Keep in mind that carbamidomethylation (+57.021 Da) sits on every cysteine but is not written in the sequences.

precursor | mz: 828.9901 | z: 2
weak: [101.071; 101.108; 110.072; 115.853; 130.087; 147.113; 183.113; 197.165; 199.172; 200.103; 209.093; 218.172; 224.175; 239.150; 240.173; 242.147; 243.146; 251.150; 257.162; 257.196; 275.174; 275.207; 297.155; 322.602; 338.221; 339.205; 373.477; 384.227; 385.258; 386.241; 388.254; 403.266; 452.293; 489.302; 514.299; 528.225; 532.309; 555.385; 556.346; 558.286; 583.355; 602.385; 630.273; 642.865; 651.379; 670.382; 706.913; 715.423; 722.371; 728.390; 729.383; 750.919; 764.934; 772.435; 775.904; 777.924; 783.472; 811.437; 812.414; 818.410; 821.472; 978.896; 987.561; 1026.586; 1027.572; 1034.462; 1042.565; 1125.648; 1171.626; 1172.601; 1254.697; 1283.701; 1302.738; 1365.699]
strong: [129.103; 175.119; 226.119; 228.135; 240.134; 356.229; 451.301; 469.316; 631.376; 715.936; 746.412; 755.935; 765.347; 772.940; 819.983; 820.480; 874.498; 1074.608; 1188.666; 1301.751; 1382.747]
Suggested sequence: INKLNSIKDVEQKK
Reliability: confident, 99%
Could also be: none found
Matched intensity: 67%; Protein: ATP-binding cassette sub-family E member 1 (ABCE1, P61221); Residues: 577-590; Precursor neutral mass: 1655.966 Da
Fragment ions: {"101.071": "imm. Q", "101.108": "imm. K", "129.103": "y1-18", "130.087": "y1-17", "147.113": "y1", "228.135": "b2", "243.146": "internal NK", "257.162": "internal QK", "257.196": "y2-18", "275.207": "y2", "338.221": "b3-18", "339.205": "b3-17", "356.229": "b3", "385.258": "y3-18", "386.241": "y3-17", "403.266": "y3", "451.301": "b4-18", "452.293": "b4-17", "469.316": "b4", "514.299": "y4-18", "532.309": "y4", "583.355": "b5", "631.376": "y5", "642.865": "y11-17^2", "651.379": "y11^2", "670.382": "b6", "706.913": "y12-17^2", "715.423": "y12^2", "728.390": "y6-18", "729.383": "y6-17", "746.412": "y6", "755.935": "b13^2", "772.435": "y13^2", "772.940": "y13^2 isotope", "783.472": "b7", "819.983": "precursor-18^2", "820.480": "precursor-17^2", "874.498": "y7", "1026.586": "b9", "1074.608": "y9", "1125.648": "b10", "1171.626": "y10-17", "1188.666": "y10", "1254.697": "b11", "1301.751": "y11", "1382.747": "b12"}

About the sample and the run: Sample from Homo sapiens. Conditions of this sample: material: cell line; strain: IOSE397. Peptides were generated by digestion with trypsin. Note that fragmentation was by HCD.